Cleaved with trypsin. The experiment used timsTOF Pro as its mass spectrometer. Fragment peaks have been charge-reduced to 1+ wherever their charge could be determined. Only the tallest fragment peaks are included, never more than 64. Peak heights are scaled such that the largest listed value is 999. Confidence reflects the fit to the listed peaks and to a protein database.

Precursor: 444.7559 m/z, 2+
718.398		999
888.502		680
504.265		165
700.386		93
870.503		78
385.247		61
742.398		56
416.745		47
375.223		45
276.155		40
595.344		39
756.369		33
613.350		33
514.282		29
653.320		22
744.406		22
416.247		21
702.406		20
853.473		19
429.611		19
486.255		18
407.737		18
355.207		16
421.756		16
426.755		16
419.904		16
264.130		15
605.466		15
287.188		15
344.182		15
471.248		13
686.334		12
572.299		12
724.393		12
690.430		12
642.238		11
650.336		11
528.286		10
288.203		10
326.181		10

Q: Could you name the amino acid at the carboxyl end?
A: Lysine (K).

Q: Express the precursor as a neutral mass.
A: Taking the proton mass 1.00728 off the m/z and then multiplying by 2 gives 887.497 Da.

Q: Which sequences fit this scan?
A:
* GLK[+86.0368]EVEK	0.90

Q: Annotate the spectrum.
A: 718.398 (y5), 888.502 (precursor), 504.265 (y4), 700.386 (y5-H2O), 385.247 (b3), 742.398 (b6), 375.223 (y3), 276.155 (y2), 595.344 (b5-H2O), 613.350 (b5), 514.282 (b4), 416.247 (y6²⁺), 486.255 (y4-H2O), 407.737 (y6-NH3²⁺), 344.182 (internal-K[+86.0368]E), 724.393 (b6-H2O)

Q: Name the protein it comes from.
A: Creatine kinase U-type, mitochondrial (Ckmt1, P30275), residues 290 to 296.

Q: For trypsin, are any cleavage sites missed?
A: Zero missed sites.

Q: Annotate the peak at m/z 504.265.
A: The identity of the m/z 504.265 peak is y4: the last 4 residues (EVEK), charge 1+.

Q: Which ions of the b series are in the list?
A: b3, b4, b5 and b6.